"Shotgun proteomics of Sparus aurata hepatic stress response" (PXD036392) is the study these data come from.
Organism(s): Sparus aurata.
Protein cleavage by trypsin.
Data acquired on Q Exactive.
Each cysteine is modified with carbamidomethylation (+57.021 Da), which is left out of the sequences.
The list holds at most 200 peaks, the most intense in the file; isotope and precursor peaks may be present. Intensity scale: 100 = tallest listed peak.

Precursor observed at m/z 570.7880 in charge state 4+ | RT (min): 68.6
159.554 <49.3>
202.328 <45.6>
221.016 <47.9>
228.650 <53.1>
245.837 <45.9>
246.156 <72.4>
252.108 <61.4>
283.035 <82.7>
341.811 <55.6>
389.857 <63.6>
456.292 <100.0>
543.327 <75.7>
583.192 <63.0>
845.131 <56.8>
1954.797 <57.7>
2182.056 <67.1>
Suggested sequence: NHNTINMRPQDPTAFSPLAR [60%]
Matched peaks:
  246.156 y2
  456.292 y4
  228.650 y4^2
  543.327 y5
  252.108 b2